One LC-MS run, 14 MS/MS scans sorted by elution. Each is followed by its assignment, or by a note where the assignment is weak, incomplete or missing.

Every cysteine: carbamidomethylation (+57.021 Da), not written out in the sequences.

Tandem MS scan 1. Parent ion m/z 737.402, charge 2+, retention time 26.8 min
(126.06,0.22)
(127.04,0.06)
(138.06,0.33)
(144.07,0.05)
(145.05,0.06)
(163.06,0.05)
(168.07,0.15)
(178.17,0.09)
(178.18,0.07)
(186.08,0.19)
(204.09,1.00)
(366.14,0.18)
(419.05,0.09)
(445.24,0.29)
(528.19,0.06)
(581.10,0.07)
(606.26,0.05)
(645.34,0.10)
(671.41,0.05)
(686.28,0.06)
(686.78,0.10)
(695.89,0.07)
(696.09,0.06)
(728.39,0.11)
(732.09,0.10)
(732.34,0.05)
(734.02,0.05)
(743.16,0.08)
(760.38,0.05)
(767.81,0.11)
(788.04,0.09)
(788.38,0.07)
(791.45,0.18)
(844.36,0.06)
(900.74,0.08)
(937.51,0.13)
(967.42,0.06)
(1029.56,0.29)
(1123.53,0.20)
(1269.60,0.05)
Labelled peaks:
  445.24 y5
  760.38 y8
  645.34 y13++
  1029.56 b10
  728.39 precursor-H2O++
Best match: AITATQKTVDGPSGK [toss-up, 50%]; none of these [toss-up, 50%]

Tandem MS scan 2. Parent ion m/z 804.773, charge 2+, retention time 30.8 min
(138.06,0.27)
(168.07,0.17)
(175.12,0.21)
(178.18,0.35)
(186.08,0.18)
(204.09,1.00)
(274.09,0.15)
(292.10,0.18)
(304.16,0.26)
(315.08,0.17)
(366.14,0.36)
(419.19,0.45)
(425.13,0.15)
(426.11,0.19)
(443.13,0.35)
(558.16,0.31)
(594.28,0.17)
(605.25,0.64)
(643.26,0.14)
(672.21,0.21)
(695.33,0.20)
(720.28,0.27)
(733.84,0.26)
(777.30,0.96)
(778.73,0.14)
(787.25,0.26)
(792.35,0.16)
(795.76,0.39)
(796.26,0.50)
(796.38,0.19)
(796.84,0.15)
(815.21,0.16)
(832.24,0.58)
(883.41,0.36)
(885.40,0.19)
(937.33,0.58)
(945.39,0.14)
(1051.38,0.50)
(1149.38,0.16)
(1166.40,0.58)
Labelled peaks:
  175.12 y1
  304.16 y2
  419.19 y3
  605.25 y5
  720.28 y6
  777.30 y7
  937.33 y8
  1051.38 y9
  1166.40 y10
  315.08 b3
  443.13 b4
  558.16 b5
  672.21 b6
  832.24 b7
  1149.38 y10-NH3
  425.13 b4-H2O
  426.11 b4-NH3
  815.21 b7-NH3
  795.76 precursor-H2O++
  796.26 precursor-NH3++
Best match: CN(-17.03)GQDNCGDGEDER [likely, 70%]; none of these [long shot, 30%]

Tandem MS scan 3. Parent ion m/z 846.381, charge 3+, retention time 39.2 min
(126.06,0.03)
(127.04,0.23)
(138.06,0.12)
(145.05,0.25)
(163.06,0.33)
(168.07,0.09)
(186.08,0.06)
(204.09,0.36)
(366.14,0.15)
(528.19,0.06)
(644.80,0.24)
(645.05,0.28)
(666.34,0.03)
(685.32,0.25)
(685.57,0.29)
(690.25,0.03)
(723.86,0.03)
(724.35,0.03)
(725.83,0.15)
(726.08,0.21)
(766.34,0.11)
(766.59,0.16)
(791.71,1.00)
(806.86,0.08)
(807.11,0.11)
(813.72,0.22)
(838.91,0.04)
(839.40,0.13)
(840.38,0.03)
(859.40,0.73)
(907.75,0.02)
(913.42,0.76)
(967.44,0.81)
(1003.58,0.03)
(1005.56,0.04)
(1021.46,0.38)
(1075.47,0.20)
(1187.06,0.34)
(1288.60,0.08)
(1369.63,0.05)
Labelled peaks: -
Best match: not identified

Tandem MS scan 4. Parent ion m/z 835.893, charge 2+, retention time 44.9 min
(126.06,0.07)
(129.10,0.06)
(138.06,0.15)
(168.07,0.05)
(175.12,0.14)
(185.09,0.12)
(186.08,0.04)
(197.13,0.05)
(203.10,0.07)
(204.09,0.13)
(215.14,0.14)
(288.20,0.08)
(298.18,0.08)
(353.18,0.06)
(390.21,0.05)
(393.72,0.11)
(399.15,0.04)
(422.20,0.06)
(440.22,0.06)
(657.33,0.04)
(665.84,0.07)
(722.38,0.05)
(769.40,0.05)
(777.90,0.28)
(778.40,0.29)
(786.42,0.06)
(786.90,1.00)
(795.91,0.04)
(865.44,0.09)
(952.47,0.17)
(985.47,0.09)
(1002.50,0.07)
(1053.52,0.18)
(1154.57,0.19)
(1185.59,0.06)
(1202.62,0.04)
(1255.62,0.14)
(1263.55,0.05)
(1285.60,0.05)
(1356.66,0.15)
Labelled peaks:
  175.12 y1
  288.20 y2
  786.42 y7-H3PO4
  393.72 y7-H3PO4++
  1002.50 y9-H3PO4
  1202.62 y11-H3PO4
  665.84 y12-H3PO4++
  722.38 y13-H3PO4++
  353.18 b3-H2O
  440.22 b4-H2O
  1285.60 b12-H3PO4
  215.14 a2
  786.90 precursor-H3PO4++
Best match: EIQSITDESRGS(+79.97)IR [toss-up, 60%]; EIQSITDES(+79.97)RGSIR [toss-up, 40%]
The doubt is over which residue is modified.

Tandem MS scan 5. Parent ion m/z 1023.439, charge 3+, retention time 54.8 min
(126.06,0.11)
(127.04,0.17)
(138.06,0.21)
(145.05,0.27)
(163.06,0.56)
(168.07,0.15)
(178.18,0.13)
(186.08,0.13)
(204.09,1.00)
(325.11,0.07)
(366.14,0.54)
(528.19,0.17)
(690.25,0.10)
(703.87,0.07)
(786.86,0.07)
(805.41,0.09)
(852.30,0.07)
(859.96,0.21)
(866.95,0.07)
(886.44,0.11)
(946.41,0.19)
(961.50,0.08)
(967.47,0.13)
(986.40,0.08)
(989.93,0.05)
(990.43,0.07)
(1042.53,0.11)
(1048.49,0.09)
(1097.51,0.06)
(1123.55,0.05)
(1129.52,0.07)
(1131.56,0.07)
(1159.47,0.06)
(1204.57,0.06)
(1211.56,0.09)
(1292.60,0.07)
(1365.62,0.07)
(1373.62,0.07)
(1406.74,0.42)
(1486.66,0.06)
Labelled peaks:
  946.41 y21++
  989.93 y22++
  1159.47 b10-H2O
  990.43 y22++ iso1
Best match: HEATS(+79.97)EELLSPPSDSGGPDGSVTSSEGSSGK [long shot, 15%]; HGCEYSCVNTDRSFVCECPEGHVLR [long shot, 10%]; HEAT(+79.97)SEELLSPPSDSGGPDGSVTSSEGSSGK [long shot, 5%]; HEAT(+79.97)SEEILSPPSDSGGPDGSVTSSEGSSGK [long shot, 5%]; none of these [likely, 65%]

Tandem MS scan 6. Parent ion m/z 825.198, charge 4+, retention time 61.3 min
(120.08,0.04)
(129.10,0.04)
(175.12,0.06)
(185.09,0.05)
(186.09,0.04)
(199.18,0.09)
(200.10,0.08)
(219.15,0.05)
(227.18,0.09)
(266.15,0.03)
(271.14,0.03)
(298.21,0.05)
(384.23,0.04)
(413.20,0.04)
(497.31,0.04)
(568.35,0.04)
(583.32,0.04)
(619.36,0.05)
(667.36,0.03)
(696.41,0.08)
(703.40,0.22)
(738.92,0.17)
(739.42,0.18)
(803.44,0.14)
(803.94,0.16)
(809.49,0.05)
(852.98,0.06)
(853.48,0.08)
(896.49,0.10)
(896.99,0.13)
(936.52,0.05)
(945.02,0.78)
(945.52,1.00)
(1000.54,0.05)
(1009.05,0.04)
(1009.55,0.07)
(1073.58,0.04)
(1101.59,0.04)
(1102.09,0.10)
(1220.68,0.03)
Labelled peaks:
  175.12 y1
  619.36 y11++
  703.40 y13++
  738.92 y14++
  803.44 y15++
  852.98 y16++
  896.49 y17++
  945.02 y18++
  1009.55 y19++
  1073.58 y21++
  1102.09 y22++
  227.18 b2
  298.21 b3
  497.31 b5
  568.35 b6
  696.41 b7
  809.49 b8
  1220.68 y11-NH3
  1000.54 y19-H2O++
  199.18 a2
  185.09 internal PS
  186.09 internal QG
  200.10 internal AQ
  266.15 internal PAP
  271.14 internal AAQ
  384.23 internal LAAQ
  413.20 internal Q(+0.98)PSV
  739.42 y14++ iso1
  803.94 y15++ iso1
  853.48 y16++ iso1
  896.99 y17++ iso1
  945.52 y18++ iso1
Best match: ILAAQAQLSAQGGAQ(+0.98)PSVEAPAPPRPTATQLTR [toss-up, 45%]; ILAAQAQLSAQ(+0.98)GGAQPSVEAPAPPRPTATQLTR [long shot, 30%]; ILAAQAQLSAQGGAQPSVEAPAPPRPTATQLTR via the M+1 peak [long shot, 15%]
From protein: Mitochondrial glutamate carrier 1 (Slc25a22, Q9D6M3)

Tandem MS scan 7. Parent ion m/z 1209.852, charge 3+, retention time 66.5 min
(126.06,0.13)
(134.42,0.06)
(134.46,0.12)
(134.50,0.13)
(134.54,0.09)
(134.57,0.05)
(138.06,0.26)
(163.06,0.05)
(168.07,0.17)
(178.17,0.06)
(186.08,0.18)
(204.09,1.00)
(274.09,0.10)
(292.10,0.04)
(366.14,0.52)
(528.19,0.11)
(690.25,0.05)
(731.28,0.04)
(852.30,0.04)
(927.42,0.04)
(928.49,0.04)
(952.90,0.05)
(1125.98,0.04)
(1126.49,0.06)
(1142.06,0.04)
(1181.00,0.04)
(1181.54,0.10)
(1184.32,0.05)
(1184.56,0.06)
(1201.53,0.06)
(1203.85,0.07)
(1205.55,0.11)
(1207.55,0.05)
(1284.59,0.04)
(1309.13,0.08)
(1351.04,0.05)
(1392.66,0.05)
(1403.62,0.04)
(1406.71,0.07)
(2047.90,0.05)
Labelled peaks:
  952.90 y17++
  928.49 b8
  1181.00 b22++
  1203.85 precursor-H2O+++
Best match: RLLDDISN(+0.98)GYDDTEDGGHTLGDCSYSYETTEK [toss-up, 50%]; none of these [toss-up, 50%]

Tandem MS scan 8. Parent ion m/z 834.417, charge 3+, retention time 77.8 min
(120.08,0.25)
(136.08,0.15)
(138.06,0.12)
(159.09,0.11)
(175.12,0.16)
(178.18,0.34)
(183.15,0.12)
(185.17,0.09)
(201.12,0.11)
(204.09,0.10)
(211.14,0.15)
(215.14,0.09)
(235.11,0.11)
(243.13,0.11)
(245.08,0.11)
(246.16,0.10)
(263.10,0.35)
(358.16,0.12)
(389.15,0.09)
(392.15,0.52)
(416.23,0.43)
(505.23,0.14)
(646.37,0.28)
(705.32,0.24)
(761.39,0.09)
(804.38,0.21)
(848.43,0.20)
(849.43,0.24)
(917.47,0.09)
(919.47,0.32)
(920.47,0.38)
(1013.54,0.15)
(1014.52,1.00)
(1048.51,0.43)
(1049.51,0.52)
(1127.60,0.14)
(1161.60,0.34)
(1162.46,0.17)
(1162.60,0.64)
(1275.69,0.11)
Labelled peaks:
  175.12 y1
  416.23 y4
  705.32 y7
  804.38 y8
  917.47 y9
  1014.52 y10
  1127.60 y11
  389.15 b3
  1162.46 b12
  201.12 a2
Best match: VECVGSEGASEGIVLPLVSSN(+0.98)SGPR [very likely, 90%]
Elemental formula: C104H173N29O40S; Share of listed intensity explained: 28%; From protein: Intercellular adhesion molecule 5 (Icam5, Q60625)

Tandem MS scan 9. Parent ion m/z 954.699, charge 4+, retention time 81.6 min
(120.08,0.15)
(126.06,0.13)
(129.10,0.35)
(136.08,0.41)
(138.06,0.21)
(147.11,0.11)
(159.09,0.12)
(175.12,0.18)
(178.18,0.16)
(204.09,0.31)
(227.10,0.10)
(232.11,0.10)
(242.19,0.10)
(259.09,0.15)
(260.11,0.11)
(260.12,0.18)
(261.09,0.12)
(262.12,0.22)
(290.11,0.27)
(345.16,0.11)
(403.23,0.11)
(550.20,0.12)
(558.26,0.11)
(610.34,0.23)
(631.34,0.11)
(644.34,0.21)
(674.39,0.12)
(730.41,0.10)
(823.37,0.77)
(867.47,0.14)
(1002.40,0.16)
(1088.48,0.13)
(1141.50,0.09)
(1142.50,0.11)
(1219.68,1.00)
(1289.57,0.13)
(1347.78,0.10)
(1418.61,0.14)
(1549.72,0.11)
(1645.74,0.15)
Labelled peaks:
  175.12 y1
  403.23 y3
  631.34 y5
  730.41 y6
  867.47 y7
  1219.68 y11
  610.34 y11++
  1347.78 y12
  674.39 y12++
  290.11 b3-H3PO4
  550.20 b5-H3PO4
  136.08 imm. Y
Best match: GS(+79.97)YMEVEDNRS(+79.97)QVETEDLILKPGVVHVIDIDR [toss-up, 45%]; GS(+79.97)YMEVEDNRSQVET(+79.97)EDLILKPGVVHVIDIDR [long shot, 30%]; GSYMEVEDNRS(+79.97)QVET(+79.97)EDLILKPGVVHVIDIDR [long shot, 15%]
The doubt is over which residue is modified.
From protein: Aquaporin-4 (Aqp4, P55088)

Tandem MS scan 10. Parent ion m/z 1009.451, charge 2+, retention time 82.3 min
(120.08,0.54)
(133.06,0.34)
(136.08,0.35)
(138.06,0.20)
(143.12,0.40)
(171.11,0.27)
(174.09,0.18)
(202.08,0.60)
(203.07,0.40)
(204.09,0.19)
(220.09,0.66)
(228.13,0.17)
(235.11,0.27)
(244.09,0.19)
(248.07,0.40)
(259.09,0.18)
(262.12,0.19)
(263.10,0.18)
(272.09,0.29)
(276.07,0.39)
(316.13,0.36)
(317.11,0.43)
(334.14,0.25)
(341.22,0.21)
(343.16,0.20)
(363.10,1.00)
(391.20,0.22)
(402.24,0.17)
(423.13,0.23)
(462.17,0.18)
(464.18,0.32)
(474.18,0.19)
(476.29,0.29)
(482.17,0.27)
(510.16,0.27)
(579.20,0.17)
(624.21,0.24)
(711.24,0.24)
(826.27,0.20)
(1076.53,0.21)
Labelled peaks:
  133.06 y1
  220.09 y2
  334.14 y3
  171.11 b2
  341.22 b4
  1076.53 b10
  202.08 y2-H2O
  203.07 y2-NH3
  316.13 y3-H2O
  317.11 y3-NH3
  464.18 y4-NH3
  579.20 y5-NH3
  826.27 y7-NH3
  143.12 a2
  228.13 internal QV
  235.11 internal DF-CO
  244.09 internal DQ
  248.07 internal SC
  262.12 internal FN
  263.10 internal DF
  276.07 internal CD
  343.16 internal DQV
  363.10 internal SCD
  423.13 internal CDF
  462.17 internal VSCD
  474.18 internal TEDQ
  510.16 internal SCDF
  120.08 imm. F
  136.08 imm. Y
Best match: GILGYTEDQVVSCDFNSN [very likely, 90%]
Elemental formula: C85H128N22O33S; Share of listed intensity explained: 80%

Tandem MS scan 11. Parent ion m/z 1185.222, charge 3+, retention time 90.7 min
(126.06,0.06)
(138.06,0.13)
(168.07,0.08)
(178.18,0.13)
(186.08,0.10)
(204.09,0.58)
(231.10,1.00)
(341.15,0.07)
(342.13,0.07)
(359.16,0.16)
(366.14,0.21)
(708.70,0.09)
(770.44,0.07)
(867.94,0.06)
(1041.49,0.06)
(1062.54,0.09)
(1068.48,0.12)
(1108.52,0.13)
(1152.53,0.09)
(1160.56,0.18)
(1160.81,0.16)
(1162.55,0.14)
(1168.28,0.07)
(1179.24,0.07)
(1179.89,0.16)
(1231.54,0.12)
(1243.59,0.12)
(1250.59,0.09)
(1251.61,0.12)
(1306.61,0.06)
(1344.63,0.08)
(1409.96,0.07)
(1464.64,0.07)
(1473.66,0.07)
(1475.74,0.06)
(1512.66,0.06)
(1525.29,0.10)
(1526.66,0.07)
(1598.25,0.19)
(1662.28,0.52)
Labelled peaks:
  231.10 y2
  359.16 y3
  1068.48 y9
  1231.54 y10
  1344.63 y11
  1473.66 y12
  1251.61 b12
  867.94 b17++
  1243.59 b22++
  1598.25 b28++
  1662.28 b29++
  341.15 y3-H2O
  342.13 y3-NH3
  1475.74 b14-NH3
Best match: ECISIHVGQAGVQIGNACWELYCLEHGIQPD [very likely, 90%]
Elemental formula: C153H233N43O49S3; Share of listed intensity explained: 47%

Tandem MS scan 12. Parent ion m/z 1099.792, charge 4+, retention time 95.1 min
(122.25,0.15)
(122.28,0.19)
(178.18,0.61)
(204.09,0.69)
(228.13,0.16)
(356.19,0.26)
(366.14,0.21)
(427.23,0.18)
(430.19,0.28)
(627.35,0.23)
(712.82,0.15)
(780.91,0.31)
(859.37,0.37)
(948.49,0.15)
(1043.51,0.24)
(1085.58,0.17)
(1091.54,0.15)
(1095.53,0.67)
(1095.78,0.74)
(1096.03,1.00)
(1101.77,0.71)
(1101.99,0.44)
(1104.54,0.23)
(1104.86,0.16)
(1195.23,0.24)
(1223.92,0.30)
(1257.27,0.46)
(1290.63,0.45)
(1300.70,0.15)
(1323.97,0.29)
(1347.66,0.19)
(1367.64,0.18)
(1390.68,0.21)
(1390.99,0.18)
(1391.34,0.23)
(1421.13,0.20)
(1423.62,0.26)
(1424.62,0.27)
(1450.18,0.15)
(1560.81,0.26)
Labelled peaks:
  1367.64 y24++
  1257.27 y33+++
  1323.97 y35+++
  1347.66 y36+++
  228.13 b2
  356.19 b3
  427.23 b4
  627.35 b6
  1085.58 b10
  1095.53 precursor-NH3++++
  1095.78 precursor-NH3++++ iso1
  1096.03 precursor-NH3++++ iso2
Best match: LNQATVTSNRPGLFYGQCSEICGSN(+0.98)HSFMPIVLEMVPLK [long shot, 25%]; LNQATVTSNRPGLFYGQ(+0.98)CSEICGSNHSFMPIVLEMVPLK [long shot, 10%]; none of these [likely, 65%]
The doubt is over which residue is modified.

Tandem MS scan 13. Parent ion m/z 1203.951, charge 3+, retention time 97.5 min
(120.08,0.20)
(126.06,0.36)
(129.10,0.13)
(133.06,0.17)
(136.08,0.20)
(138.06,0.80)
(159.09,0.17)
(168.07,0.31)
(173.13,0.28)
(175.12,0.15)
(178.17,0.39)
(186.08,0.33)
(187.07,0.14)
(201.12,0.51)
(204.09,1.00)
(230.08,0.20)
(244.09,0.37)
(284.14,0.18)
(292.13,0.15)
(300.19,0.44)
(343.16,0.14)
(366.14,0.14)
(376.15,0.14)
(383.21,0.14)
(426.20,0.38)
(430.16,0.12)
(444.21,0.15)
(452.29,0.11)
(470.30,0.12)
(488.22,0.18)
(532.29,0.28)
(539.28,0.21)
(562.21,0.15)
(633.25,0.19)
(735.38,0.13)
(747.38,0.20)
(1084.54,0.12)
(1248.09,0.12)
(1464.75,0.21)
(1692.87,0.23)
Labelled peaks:
  747.38 y6
  1248.09 y21++
  201.12 b2
  300.19 b3
  470.30 b5
  452.29 b5-H2O
  173.13 a2
  292.13 internal YAG
  383.21 internal PWV
  120.08 imm. F
  136.08 imm. Y
  159.09 imm. W
Best match: SLVIGLQYAGIPSVNSLHSVYNFCDKPWVFAQ [toss-up, 60%]; none of these [toss-up, 40%]

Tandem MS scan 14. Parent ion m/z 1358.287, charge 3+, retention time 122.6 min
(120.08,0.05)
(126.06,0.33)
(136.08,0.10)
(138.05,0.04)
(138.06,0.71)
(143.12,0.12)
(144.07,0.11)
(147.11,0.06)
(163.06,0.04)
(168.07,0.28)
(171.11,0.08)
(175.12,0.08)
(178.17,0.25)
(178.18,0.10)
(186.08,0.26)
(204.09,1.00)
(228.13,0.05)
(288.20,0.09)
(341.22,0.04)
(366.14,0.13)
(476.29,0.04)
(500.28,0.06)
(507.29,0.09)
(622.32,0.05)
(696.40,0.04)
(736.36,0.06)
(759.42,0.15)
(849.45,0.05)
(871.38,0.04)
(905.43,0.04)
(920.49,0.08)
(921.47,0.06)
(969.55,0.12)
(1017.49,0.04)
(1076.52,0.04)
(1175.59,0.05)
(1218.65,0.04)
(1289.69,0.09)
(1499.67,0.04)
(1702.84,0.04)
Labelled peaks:
  147.11 y1
  507.29 y4
  622.32 y5
  736.36 y6
  849.45 y7
  920.49 y8
  1218.65 y12
  1289.69 y13
  120.08 imm. F
  136.08 imm. Y
Best match: ILGYTEDQVVSCDFNSNSHSS(+79.97)TFDAGAGIALNDNFVK [long shot, 10%]; ILGYTEDQVVSCDFNSNSHS(+79.97)STFDAGAGIALNDNFVK [long shot, 10%]; ILGYTEDQVVSCDFNSNS(+79.97)HSSTFDAGAGIALNDNFVK [long shot, 10%]; ILGYTEDQVVSCDFNS(+79.97)NSHSSTFDAGAGIALNDNFVK [long shot, 10%]; none of these [toss-up, 60%]
The doubt is over which residue is modified.

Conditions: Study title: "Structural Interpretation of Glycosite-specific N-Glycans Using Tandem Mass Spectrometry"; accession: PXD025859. Proteins reduced (DTT), alkylated (iodoacetamide), trypsin digested twice, desalted on C18/HLB; intact glycopeptides enriched by Oasis MAX and/or ZIC-HILIC in different orders; some treated with exoglycosidases; LC-MS/MS on Orbitrap Fusion Lumos with stepped collision energy. Recorded for this sample: organism: Mus musculus; material: brain; treatment: untreated; extract: MAX glycopeptide enrichment. Digested with trypsin. Fragmentation: HCD; instrument: Orbitrap Fusion Lumos.